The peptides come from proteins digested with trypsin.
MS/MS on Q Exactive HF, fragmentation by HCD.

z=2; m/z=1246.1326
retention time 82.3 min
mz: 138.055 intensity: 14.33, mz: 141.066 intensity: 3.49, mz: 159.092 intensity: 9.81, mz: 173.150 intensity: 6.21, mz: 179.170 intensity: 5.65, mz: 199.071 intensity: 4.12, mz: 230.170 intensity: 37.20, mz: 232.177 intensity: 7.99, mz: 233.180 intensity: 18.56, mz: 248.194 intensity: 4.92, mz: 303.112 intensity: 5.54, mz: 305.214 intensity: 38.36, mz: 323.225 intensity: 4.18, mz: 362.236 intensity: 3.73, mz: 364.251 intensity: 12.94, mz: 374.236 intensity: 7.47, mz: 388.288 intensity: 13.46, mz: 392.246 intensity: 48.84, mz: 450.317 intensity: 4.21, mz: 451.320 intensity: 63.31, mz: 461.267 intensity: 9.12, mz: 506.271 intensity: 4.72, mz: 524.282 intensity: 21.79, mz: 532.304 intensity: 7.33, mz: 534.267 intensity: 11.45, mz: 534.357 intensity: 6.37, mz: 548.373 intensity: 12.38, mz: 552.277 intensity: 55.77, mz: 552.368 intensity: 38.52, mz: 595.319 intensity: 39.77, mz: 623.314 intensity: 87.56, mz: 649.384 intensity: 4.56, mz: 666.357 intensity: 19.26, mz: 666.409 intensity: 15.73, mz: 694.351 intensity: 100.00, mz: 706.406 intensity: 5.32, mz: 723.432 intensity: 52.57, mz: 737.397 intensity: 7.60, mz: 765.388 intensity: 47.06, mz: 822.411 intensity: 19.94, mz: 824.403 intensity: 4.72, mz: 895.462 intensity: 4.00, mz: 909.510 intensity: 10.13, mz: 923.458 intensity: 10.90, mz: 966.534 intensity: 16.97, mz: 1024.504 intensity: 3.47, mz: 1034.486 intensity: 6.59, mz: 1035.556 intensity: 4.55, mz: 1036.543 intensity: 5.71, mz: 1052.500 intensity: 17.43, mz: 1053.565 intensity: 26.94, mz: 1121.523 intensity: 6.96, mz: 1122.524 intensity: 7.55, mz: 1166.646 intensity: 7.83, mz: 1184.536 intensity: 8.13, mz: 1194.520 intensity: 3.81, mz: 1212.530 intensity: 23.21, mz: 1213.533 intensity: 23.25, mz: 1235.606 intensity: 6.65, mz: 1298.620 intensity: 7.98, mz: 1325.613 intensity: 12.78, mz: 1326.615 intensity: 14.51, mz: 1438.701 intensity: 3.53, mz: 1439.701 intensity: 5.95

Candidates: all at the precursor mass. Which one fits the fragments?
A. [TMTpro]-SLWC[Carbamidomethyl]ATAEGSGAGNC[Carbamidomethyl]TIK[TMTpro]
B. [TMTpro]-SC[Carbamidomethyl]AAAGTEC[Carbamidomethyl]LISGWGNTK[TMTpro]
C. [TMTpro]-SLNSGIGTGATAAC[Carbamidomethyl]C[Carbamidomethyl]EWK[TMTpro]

Select B ([TMTpro]-SC[Carbamidomethyl]AAAGTEC[Carbamidomethyl]LISGWGNTK[TMTpro]). Matched b and y ions: 2 for A, 19 for B and 3 for C.

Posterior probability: 99%
Peaks accounted for: 694.351 is b4+; 623.314 is b3+; 451.320 is y1+; 552.277 is b2+; 723.432 is y4+; 392.246 is b1+; 765.388 is b5+; 595.319 is a3+; 552.368 is y2+; 305.214 is cleaved tag; 1053.565 is y7+; 1213.533 is b9+ iso1; 1212.530 is b9+; 524.282 is a2+; 822.411 is b6+; 666.357 is a4+; 1052.500 is b8+; 966.534 is y6+; 666.409 is y3+; 1326.615 is b10+ iso1; 364.251 is a1+; 1325.613 is b10+; 534.267 is b2-H2O+; 923.458 is b7+; 909.510 is y5+; 159.092 is immonium W; 1184.536 is a9+; 1166.646 is y8+; 737.397 is a5+; 1034.486 is b8-H2O+; 534.357 is y2-H2O+; 1439.701 is b11+ iso1; 1036.543 is y7-NH3+; 303.112 is int C[Carbamidomethyl]AA; 706.406 is y4-NH3+; 649.384 is y3-NH3+; 1035.556 is y7-H2O+; 895.462 is a7+; 1194.520 is b9-H2O+; 1438.701 is b11+; 1024.504 is a8+